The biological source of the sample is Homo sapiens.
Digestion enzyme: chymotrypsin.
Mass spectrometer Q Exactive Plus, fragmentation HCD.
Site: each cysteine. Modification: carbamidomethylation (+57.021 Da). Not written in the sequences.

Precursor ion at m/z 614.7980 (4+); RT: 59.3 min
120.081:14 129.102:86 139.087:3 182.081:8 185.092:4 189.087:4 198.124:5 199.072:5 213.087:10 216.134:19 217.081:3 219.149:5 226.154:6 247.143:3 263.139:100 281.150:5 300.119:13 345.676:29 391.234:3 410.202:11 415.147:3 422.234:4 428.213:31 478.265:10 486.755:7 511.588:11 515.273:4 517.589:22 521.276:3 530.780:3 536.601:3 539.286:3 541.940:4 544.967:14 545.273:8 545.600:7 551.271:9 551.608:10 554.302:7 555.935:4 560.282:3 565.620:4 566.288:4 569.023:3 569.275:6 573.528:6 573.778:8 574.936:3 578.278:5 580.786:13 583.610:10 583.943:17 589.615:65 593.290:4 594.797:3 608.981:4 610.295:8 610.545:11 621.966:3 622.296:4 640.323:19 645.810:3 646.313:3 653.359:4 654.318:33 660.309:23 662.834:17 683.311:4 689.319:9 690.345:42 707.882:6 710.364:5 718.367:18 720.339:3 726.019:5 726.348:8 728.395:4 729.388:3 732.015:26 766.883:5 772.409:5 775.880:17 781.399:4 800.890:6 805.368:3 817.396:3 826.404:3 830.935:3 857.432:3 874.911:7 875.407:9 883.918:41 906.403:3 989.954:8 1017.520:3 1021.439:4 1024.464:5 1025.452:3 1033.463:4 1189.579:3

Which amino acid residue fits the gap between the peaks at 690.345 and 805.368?
Here the gap is 115.023, a match for aspartate (D) with its residue mass of 115.027.

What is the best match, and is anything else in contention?
RRCKLEEMGFKDTDPDSKPF (very strong)

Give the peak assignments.
120.081  Imm-F
185.092  internal DP-28
189.087  internal DT-28
198.124  internal SK-18
199.072  internal DT-18
213.087  internal DP
216.134  internal SK
217.081  internal DT
226.154  internal KP
263.139  y2
300.119  internal PDS
345.676  y6^2
391.234  y3
415.147  internal DPDS
422.234  b6^2
428.213  internal PDSK
478.265  y4
486.755  b7^2
517.589  b12^3
551.271  b13^3
551.608  b13^3 M+1
580.786  b9^2
589.615  b14^3
593.290  y5
610.295  parent-18^4
610.545  parent-17^4
621.966  b15^3
622.296  b15^3 M+1
645.810  b10-17^2
646.313  b10-17^2 M+1
654.318  b10^2
660.309  b16^3
689.319  b17^3
690.345  y6
718.367  b11^2
732.015  b18^3
775.880  b12^2
805.368  y7
817.396  b13-18^2
826.404  b13^2
874.911  b14-18^2
875.407  b14-17^2
883.918  b14^2
989.954  b16^2
1021.439  y9
1024.464  b17-18^2
1033.463  b17^2

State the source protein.
Septin-6 (SEPTIN6, Q14141), residues 299 to 318; it is shared, with other genes numbering 1.

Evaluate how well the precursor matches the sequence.
The error is +0.2 ppm, given a calculated m/z of 614.7979.

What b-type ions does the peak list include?
b6, b7, b9, b10, b11, b12, b13, b14, b15, b16, b17 and b18.

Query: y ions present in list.
y2, y3, y4, y5, y6, y7 and y9.